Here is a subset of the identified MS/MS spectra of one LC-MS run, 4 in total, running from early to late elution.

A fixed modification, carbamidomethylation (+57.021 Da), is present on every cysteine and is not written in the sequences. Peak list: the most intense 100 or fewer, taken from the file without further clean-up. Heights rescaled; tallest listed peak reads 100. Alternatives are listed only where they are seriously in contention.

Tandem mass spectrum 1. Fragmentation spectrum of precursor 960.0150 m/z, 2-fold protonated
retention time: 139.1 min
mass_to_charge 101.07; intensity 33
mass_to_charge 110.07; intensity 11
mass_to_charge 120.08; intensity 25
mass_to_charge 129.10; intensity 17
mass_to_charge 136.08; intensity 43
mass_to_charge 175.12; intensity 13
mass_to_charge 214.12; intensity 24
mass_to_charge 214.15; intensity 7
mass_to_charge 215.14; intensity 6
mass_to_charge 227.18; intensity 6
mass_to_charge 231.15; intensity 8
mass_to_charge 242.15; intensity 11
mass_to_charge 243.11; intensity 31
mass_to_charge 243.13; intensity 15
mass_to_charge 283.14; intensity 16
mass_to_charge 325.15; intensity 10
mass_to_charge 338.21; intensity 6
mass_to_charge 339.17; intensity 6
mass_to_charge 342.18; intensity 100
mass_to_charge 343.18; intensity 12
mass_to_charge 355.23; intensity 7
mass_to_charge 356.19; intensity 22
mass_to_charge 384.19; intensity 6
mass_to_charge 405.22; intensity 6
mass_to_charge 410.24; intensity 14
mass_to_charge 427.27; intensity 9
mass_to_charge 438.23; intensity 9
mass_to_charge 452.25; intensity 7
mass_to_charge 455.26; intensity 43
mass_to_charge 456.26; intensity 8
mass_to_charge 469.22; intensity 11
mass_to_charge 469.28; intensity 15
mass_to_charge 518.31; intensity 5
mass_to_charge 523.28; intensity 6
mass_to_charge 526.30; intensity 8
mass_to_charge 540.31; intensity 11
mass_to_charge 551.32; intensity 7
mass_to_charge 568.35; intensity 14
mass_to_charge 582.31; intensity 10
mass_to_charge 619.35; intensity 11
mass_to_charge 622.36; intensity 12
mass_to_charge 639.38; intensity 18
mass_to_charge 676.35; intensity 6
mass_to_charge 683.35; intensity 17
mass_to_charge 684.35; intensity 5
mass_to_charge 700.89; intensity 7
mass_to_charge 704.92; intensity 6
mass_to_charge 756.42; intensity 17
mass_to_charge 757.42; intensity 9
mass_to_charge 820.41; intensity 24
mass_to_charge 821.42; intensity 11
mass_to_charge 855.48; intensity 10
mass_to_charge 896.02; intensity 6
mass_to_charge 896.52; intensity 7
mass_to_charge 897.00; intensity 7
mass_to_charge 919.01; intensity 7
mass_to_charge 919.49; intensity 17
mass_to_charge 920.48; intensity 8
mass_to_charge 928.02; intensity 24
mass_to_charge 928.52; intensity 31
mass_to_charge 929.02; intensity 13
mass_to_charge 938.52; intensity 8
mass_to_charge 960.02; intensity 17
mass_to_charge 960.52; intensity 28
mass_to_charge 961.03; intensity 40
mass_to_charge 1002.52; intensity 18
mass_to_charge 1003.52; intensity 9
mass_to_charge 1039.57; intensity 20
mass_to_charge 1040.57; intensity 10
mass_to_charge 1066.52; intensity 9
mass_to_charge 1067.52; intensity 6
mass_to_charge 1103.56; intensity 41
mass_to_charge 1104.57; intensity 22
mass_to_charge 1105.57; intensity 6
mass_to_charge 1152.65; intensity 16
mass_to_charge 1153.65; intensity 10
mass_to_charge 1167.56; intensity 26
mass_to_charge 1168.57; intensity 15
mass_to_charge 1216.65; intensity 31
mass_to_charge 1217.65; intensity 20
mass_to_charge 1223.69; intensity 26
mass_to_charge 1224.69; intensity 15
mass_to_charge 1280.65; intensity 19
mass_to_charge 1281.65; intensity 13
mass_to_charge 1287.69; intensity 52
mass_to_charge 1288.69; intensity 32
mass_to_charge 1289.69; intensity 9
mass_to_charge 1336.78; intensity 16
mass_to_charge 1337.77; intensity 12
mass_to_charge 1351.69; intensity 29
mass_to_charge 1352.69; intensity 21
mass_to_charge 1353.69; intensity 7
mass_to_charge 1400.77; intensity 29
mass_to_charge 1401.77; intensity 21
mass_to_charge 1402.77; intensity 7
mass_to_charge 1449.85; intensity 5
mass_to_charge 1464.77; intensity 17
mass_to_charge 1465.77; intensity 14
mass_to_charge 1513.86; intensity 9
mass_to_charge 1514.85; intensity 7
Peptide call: VNQLLALTM(ox)VHTLFM(ox)R, probability 99%
Theoretical neutral mass: 1918.0169 Da; Backbone bonds with an ion: 13 of 15
Ions assigned: 175.12 = y1 +R, 469.22 = y3 +FM(ox), 582.31 = y4 +L, 683.35 = y5 +T, 820.41 = y6 +H, 919.49 = y7 +V, 1066.52 = y8 +M(ox), 1167.56 = y9 +T, 1280.65 = y10 +L, 1351.69 = y11 +A, 676.35 = y11^2, 1464.77 = y12 +L, 214.12 = b2 +VN, 342.18 = b3 +Q, 455.26 = b4 +L, 568.35 = b5 +L, 639.38 = b6 +A, 405.22 = y3-CH4SO, 518.31 = y4-CH4SO, 619.35 = y5-CH4SO, 756.42 = y6-CH4SO, 855.48 = y7-CH4SO, 1002.52 = y8-CH4SO, 1103.56 = y9-CH4SO, 1216.65 = y10-CH4SO, 1287.69 = y11-CH4SO, 1400.77 = y12-CH4SO, 1513.86 = y13-CH4SO, 325.15 = b3-NH3, 438.23 = b4-NH3, 551.32 = b5-NH3, 622.36 = b6-NH3, 427.27 = a4, 928.02 = parent-CH4SO^2, 960.02 = parent^2, 355.23 = internal-QLL, 469.28 = internal-NQLL, 101.07 = imm. Q, 110.07 = imm. H, 120.08 = imm. F, 343.18 = b3 M+1, 456.26 = b4 M+1, 684.35 = y5 M+1, 757.42 = y6-CH4SO M+1, 920.48 = y7 M+1, 928.52 = parent-CH4SO^2 M+1, 929.02 = parent-CH4SO^2 M+2, 960.52 = parent^2 M+1, 961.03 = parent^2 M+2, 1003.52 = y8-CH4SO M+1, 1067.52 = y8 M+1, 1104.57 = y9-CH4SO M+1, 1105.57 = y9-CH4SO M+2, 1168.57 = y9 M+1, 1217.65 = y10-CH4SO M+1, 1281.65 = y10 M+1, 1288.69 = y11-CH4SO M+1, 1289.69 = y11-CH4SO M+2, 1352.69 = y11 M+1, 1353.69 = y11 M+2, 1401.77 = y12-CH4SO M+1, 1402.77 = y12-CH4SO M+2, 1465.77 = y12 M+1, 1514.85 = y13-CH4SO M+1

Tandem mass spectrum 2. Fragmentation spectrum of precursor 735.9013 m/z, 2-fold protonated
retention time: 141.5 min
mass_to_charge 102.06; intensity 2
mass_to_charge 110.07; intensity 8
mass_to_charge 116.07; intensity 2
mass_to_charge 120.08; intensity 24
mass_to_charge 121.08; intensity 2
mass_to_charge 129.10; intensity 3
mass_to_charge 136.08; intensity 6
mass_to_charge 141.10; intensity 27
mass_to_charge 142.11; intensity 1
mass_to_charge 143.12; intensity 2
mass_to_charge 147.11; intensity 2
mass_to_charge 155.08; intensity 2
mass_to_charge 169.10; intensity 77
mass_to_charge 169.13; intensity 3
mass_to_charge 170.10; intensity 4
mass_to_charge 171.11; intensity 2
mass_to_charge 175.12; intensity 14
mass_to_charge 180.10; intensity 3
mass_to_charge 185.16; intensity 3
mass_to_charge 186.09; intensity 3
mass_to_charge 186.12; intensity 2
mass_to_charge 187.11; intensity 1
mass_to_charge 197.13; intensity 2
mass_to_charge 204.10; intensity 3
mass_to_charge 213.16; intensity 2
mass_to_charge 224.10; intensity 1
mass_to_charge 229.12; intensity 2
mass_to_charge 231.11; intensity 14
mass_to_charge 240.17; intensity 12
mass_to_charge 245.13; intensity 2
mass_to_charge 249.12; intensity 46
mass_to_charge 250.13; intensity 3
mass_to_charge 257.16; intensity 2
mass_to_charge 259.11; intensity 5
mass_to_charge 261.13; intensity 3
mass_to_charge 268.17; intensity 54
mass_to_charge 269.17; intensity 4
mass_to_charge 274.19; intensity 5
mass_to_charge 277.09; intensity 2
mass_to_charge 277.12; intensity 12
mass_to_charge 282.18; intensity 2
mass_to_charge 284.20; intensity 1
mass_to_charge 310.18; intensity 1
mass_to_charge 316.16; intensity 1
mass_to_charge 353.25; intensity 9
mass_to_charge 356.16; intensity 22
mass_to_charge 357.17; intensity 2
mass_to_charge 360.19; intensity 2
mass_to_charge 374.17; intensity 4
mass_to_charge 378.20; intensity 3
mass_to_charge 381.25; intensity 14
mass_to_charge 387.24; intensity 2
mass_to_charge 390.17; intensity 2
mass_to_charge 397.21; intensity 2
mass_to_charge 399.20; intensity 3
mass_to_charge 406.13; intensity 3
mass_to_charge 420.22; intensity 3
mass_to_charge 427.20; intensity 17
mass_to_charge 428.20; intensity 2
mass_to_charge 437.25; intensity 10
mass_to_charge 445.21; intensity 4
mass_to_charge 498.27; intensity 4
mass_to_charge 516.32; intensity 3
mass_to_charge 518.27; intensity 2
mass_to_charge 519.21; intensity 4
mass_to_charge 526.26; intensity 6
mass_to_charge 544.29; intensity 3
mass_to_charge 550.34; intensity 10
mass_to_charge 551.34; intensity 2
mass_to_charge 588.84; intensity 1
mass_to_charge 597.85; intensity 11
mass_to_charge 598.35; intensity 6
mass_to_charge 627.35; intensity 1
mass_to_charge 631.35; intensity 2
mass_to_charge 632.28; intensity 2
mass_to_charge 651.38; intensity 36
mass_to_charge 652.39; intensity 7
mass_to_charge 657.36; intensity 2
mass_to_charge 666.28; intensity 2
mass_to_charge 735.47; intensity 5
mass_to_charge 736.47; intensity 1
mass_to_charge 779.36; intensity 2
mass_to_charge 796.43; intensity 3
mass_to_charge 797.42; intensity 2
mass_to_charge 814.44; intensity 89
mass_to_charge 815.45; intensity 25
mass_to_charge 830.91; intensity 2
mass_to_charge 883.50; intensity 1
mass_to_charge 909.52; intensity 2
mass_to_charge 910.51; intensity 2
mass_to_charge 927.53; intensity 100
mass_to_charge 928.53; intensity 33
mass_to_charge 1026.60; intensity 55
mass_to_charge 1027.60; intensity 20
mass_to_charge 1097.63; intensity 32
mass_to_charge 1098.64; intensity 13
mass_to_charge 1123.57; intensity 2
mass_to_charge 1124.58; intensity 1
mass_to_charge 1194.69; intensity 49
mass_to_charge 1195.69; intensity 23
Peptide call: EFPAVLYTLYVR, probability 99%
Theoretical neutral mass: 1469.7919 Da; Backbone bonds with an ion: 10 of 11; Protein's organism: Aedes aegypti
Ions assigned: 175.12 = y1 +R, 274.19 = y2 +V, 437.25 = y3 +Y, 550.34 = y4 +L, 651.38 = y5 +T, 814.44 = y6 +Y, 927.53 = y7 +L, 1026.60 = y8 +V, 1097.63 = y9 +A, 1194.69 = y10 +P, 597.85 = y10^2, 277.12 = b2 +EF, 374.17 = b3 +P, 445.21 = b4 +A, 657.36 = b6 +VL, 257.16 = y2-NH3, 420.22 = y3-NH3, 796.43 = y6-H2O, 797.42 = y6-NH3, 909.52 = y7-H2O, 910.51 = y7-NH3, 588.84 = y10-H2O^2, 259.11 = b2-H2O, 356.16 = b3-H2O, 427.20 = b4-H2O, 526.26 = b5-H2O, 102.06 = a1, 249.12 = a2, 141.10 = internal-PA-CO, 143.12 = internal-AV-CO, 169.10 = internal-PA, 171.11 = internal-AV, 185.16 = internal-VL-CO, 213.16 = internal-VL, 245.13 = internal-FP, 268.17 = internal-PAV, 284.20 = internal-AVL, 316.16 = internal-FPA, 360.19 = internal-LYT-H2O, 378.20 = internal-LYT, 381.25 = internal-PAVL, 120.08 = imm. F, 136.08 = imm. Y, 121.08 = imm. F M+1, 142.11 = internal-PA-CO M+1, 170.10 = internal-PA M+1, 250.13 = a2 M+1, 269.17 = internal-PAV M+1, 357.17 = b3-H2O M+1, 428.20 = b4-H2O M+1, 551.34 = y4 M+1, 598.35 = y10^2 M+1, 652.39 = y5 M+1, 815.45 = y6 M+1, 928.53 = y7 M+1, 1027.60 = y8 M+1, 1098.64 = y9 M+1, 1195.69 = y10 M+1
Apparently also in the isolation window: IM(ox)EEIFINGPVQAAFHTYLDLHAYK, 4+, precursor 734.87. Ions: 147.11 = y1, 261.13 = b2, 310.18 = y2, 390.17 = b3, 518.27 = y4, 519.21 = b4, 631.35 = y5, 779.36 = b6, 1123.57 = y9

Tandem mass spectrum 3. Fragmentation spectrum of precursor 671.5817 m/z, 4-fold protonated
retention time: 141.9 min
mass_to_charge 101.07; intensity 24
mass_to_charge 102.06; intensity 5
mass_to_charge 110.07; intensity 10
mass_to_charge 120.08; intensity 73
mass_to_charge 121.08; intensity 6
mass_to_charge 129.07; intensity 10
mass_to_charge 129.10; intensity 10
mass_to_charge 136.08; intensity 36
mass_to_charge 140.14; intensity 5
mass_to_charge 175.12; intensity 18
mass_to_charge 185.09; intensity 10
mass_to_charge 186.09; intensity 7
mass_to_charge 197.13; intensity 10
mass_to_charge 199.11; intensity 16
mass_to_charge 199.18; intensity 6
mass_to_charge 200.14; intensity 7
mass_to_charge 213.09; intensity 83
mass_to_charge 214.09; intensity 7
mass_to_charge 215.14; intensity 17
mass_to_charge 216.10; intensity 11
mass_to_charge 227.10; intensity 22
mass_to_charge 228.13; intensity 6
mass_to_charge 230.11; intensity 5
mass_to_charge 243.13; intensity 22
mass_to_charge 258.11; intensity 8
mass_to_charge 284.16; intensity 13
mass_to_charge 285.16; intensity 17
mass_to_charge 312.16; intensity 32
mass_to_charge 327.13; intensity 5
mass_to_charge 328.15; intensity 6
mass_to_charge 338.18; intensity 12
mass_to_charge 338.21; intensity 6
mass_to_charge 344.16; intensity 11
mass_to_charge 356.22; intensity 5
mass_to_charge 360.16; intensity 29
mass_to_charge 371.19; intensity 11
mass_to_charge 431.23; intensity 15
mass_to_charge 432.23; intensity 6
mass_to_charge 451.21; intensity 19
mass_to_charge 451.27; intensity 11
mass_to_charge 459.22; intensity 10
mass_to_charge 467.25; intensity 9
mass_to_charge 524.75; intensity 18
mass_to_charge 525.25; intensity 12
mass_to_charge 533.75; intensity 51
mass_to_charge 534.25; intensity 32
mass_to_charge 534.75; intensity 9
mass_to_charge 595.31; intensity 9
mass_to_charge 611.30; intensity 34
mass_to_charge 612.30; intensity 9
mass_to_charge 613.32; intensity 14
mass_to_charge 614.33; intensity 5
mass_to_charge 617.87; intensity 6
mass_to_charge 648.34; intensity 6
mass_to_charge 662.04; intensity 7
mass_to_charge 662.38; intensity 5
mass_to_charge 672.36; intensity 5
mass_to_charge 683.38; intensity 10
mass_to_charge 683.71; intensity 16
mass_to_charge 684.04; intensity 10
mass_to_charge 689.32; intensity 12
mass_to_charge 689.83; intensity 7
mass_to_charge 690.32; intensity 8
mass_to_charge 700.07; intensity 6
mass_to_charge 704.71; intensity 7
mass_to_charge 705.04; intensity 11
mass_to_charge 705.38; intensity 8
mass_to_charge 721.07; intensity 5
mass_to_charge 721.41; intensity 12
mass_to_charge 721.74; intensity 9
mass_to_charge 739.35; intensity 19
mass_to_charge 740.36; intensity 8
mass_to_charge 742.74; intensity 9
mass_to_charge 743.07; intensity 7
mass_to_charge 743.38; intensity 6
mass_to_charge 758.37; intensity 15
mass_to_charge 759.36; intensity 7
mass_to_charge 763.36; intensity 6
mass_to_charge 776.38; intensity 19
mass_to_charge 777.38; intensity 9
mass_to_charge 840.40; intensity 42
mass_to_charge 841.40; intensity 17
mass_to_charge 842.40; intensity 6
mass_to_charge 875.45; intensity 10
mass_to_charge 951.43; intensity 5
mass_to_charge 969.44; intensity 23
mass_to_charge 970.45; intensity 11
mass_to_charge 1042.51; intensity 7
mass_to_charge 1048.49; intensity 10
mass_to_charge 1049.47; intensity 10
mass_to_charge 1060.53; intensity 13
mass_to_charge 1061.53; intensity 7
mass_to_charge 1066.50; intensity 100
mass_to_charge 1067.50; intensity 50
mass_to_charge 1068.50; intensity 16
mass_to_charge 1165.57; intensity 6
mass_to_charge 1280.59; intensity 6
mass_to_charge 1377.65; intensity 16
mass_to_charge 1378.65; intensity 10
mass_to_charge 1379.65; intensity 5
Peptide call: ELLEQYVQGVFPDVPETQCLYR, probability 99%
Theoretical neutral mass: 2682.3000 Da; Backbone bonds with an ion: 16 of 21
Ions assigned: 175.12 = y1 +R, 338.18 = y2 +Y, 451.27 = y3 +L, 611.30 = y4 +C, 739.35 = y5 +Q, 840.40 = y6 +T, 969.44 = y7 +E, 1066.50 = y8 +P, 533.75 = y8^2, 1165.57 = y9 +V, 1280.59 = y10 +D, 1377.65 = y11 +P, 689.32 = y11^2, 243.13 = b2 +EL, 613.32 = b5 +LEQ, 776.38 = b6 +Y, 875.45 = b7 +V, 1060.53 = b9 +QG, 951.43 = y7-H2O, 1048.49 = y8-H2O, 1049.47 = y8-NH3, 524.75 = y8-H2O^2, 338.21 = b3-H2O, 467.25 = b4-H2O, 595.31 = b5-H2O, 758.37 = b6-H2O, 759.36 = b6-NH3, 1042.51 = b9-H2O, 102.06 = a1, 215.14 = a2, 185.09 = internal-PD-CO, 186.09 = internal-QG, 197.13 = internal-VP, 199.11 = internal-PE-CO, 200.14 = internal-VQ-CO, 213.09 = internal-PD, 227.10 = internal-PE, 228.13 = internal-VQ, 230.11 = internal-TQ, 258.11 = internal-EQ, 285.16 = internal-VQG, 312.16 = internal-PDV, 328.15 = internal-PET, 360.16 = internal-FPD, 371.19 = internal-LEQ, 432.23 = internal-QGVF, 459.22 = internal-VFPD, 534.25 = internal-LEQY, 101.07 = imm. Q, 120.08 = imm. F, 136.08 = imm. Y, 121.08 = imm. F M+1, 214.09 = internal-PD M+1, 525.25 = y8-H2O^2 M+1, 612.30 = y4 M+1, 614.33 = b5 M+1, 689.83 = y11^2 M+1, 740.36 = y5 M+1, 777.38 = b6 M+1, 841.40 = y6 M+1, 842.40 = y6 M+2, 970.45 = y7 M+1, 1061.53 = b9 M+1, 1067.50 = y8 M+1, 1068.50 = y8 M+2, 1378.65 = y11 M+1, 1379.65 = y11 M+2

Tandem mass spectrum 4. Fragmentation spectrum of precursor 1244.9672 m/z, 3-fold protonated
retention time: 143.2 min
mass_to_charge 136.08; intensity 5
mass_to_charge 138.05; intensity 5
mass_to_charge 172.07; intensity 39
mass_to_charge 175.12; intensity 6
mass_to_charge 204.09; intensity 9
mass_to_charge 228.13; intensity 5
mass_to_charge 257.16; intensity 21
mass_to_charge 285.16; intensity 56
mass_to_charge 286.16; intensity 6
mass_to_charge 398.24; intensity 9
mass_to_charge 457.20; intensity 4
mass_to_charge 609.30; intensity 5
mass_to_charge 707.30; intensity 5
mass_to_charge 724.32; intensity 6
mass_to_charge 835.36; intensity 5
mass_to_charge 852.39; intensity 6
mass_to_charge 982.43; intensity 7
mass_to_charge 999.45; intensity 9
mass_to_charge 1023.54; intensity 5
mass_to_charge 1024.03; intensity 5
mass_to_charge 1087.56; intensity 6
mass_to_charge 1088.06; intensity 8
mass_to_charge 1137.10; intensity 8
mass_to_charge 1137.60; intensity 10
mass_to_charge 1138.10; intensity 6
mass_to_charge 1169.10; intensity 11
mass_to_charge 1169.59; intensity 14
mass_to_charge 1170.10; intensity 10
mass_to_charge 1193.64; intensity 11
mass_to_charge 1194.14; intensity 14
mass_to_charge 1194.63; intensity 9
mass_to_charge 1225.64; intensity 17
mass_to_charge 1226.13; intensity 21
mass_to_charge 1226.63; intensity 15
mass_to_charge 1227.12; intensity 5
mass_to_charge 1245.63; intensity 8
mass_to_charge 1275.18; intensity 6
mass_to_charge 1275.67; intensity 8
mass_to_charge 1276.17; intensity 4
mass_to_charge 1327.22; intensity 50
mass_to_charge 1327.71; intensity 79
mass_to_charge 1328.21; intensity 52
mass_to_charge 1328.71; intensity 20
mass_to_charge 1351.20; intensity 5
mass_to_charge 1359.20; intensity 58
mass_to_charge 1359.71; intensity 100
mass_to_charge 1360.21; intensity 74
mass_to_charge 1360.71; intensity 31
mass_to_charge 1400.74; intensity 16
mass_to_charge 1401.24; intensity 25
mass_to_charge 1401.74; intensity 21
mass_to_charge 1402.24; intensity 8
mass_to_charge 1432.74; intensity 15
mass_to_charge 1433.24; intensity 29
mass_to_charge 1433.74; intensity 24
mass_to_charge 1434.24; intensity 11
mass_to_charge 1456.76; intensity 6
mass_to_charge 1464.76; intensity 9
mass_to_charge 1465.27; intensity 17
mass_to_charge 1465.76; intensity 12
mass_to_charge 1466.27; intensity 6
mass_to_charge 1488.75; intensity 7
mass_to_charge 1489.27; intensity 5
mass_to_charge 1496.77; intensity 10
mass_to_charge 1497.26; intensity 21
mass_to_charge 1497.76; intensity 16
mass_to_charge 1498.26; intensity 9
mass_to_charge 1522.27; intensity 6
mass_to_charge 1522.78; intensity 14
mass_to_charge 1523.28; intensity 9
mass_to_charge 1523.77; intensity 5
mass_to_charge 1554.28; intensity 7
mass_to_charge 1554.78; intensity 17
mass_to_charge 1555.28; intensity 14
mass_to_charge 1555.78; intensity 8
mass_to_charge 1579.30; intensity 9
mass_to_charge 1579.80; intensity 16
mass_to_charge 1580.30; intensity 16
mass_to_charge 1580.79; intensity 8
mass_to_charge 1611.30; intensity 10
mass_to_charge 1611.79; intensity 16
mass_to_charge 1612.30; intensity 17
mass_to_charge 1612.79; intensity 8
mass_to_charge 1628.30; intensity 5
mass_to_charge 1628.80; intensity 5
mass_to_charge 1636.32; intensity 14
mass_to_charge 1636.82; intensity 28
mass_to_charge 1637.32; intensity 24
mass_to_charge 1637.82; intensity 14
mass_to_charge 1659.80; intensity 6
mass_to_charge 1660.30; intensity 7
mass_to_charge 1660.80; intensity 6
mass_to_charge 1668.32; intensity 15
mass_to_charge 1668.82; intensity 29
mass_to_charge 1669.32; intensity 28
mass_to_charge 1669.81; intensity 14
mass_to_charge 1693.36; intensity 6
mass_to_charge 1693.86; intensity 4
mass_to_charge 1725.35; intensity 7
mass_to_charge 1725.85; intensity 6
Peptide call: GNILNNDQFPAVLYQTSVRFGFFTVANGVQLM(ox)R, probability 99%
Theoretical neutral mass: 3731.8882 Da; Backbone bonds with an ion: 14 of 32; Protein's organism: Aedes aegypti
Ions assigned: 175.12 = y1 +R, 1023.54 = y18^2, 1087.56 = y19^2 +Q, 1169.10 = y20^2 +Y, 1225.64 = y21^2 +L, 1275.18 = y22^2 +V, 1359.20 = y24^2 +PA, 1432.74 = y25^2 +F, 1496.77 = y26^2 +Q, 1554.28 = y27^2 +D, 1611.30 = y28^2 +N, 1668.32 = y29^2 +N, 172.07 = b2 +GN, 285.16 = b3 +I, 398.24 = b4 +L, 1137.10 = y20-CH4SO^2, 1193.64 = y21-CH4SO^2, 1327.22 = y24-CH4SO^2, 1659.80 = y29-NH3^2, 609.30 = b6-NH3, 724.32 = b7-NH3, 852.39 = b8-NH3, 999.45 = b9-NH3, 257.16 = a3, 228.13 = internal-NI, 457.20 = internal-LNND, 136.08 = imm. Y, 286.16 = b3 M+1, 1088.06 = y19^2 M+1, 1137.60 = y20-CH4SO^2 M+1, 1138.10 = y20-CH4SO^2 M+2, 1169.59 = y20^2 M+1, 1170.10 = y20^2 M+2, 1194.14 = y21-CH4SO^2 M+1, 1194.63 = y21-CH4SO^2 M+2, 1275.67 = y22^2 M+1, 1276.17 = y22^2 M+2, 1359.71 = y24^2 M+1, 1360.21 = y24^2 M+2, 1360.71 = y24^2 M+3, 1433.24 = y25^2 M+1, 1433.74 = y25^2 M+2, 1434.24 = y25^2 M+3, 1497.26 = y26^2 M+1, 1497.76 = y26^2 M+2, 1498.26 = y26^2 M+3, 1554.78 = y27^2 M+1, 1555.28 = y27^2 M+2, 1555.78 = y27^2 M+3, 1611.79 = y28^2 M+1, 1612.30 = y28^2 M+2, 1612.79 = y28^2 M+3, 1660.30 = y29-NH3^2 M+1, 1660.80 = y29-NH3^2 M+2, 1668.82 = y29^2 M+1, 1669.32 = y29^2 M+2, 1669.81 = y29^2 M+3

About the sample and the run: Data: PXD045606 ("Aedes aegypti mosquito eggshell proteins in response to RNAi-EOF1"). The biological source of the sample is Aedes aegypti aegypti. Aedes aegypti females were injected with dsRNA against eggshell organizing factor 1 (EOF1) or a firefly luciferase control, then blood fed. Eggshells from mature follicles were isolated and their proteins compared by proteomics to find proteins changed by EOF1 knockdown. Sample details: material: eggshell from mature ovarian follicles; extract: 6 M guanidine hydrochloride extraction, gel band; time: 4 days after blood meal. Cleaved with trypsin. The instrument used was Q Exactive Plus.